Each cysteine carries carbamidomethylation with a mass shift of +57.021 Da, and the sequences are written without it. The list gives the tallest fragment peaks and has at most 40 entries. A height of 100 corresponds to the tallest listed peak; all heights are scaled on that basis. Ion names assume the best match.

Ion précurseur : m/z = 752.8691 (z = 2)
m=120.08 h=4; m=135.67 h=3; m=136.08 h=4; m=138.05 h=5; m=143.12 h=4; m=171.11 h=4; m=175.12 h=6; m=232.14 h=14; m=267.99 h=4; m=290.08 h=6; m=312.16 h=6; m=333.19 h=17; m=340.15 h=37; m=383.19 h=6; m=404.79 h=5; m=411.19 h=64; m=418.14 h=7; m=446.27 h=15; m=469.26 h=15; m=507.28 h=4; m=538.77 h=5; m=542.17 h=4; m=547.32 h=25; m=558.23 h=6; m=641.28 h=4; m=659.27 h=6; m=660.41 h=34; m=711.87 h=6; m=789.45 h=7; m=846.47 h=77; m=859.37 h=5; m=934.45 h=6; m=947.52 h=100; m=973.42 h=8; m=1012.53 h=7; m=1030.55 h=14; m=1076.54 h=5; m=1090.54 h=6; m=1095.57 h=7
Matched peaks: 175.12 (y1 +R); 232.14 (y2 +G); 333.19 (y3 +T); 446.27 (y4 +L); 547.32 (y5 +T); 660.41 (y6 +L); 789.45 (y7 +E); 846.47 (y8 +G); 947.52 (y9 +T); 340.15 (b3 +[Gln->pyro-Glu]-QDL); 411.19 (b4 +A); 558.23 (b5 +M[Oxidation]); 659.27 (b6 +T); 1030.55 (y10-CH4SO); 1076.54 (y10-H2O); 538.77 (y10-H2O(2+)); 312.16 (a3)
Best match: [Gln->pyro-Glu]-QDLAM[Oxidation]TGELTLTGR, near certain
Calculated monoisotopic mass: 1503.7239 Da
Error: -0.2 ppm
Share of listed intensity explained: 78%
Bonds covered: 11 of 13
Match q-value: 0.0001
Organism: Trichoplusia ni

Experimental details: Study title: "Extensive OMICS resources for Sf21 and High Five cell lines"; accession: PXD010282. Species in the dataset: Spodoptera frugiperda and Trichoplusia ni. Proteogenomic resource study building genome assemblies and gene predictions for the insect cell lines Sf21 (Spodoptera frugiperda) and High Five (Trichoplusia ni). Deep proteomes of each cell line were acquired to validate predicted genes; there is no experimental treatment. Experimental condition: strain: High Five; material: cells; extract: tryptic peptides, high pH reversed-phase prefractionated; method: MaxQuant Andromeda peak list, HCD FTMS. Enzymatic digestion was performed using trypsin. Note that fragments of known charge are reported as if singly charged.